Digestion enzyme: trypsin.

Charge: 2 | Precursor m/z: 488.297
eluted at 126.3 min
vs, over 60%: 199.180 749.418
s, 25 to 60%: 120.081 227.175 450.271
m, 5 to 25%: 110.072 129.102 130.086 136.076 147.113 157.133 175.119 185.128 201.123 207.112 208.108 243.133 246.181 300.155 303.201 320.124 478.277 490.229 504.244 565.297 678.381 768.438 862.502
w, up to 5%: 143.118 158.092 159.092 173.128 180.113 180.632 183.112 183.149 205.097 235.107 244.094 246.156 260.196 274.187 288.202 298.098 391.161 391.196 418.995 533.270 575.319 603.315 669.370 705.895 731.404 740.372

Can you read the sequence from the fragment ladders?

The precursor has m/z 488.297 and charge 2+, which gives a neutral mass of 974.579 Da.

We read the y series from the C-terminus, starting from water plus a proton (19.018):
y1 147.113: +128.095 = K
y2 246.181: +99.068 = V
y3 303.201: +57.020 = G
y4 450.271: +147.070 = F
y5 565.297: +115.026 = D
y6 678.381: +113.084 = L/I
y7 749.418: +71.037 = A
y8 862.502: +113.084 = L/I
Step from the last y ion to MH+: 113.08 = L/I

We match the spectrum to IIALDFGVK, calculated mass 974.580 Da. These steps cannot tell L from I.

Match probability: 99%
Fragment annotation:
120.081	F immonium
129.102	y1-H2O
130.086	y1-NH3
147.113	y1
157.133	int. IA-CO
185.128	int. IA
199.180	a2
205.097	int. FG
227.175	b2
246.181	y2
300.155	int. ALD
303.201	y3
320.124	int. DFG
450.271	y4
565.297	y5
678.381	y6
731.404	y7-H2O
749.418	y7
862.502	y8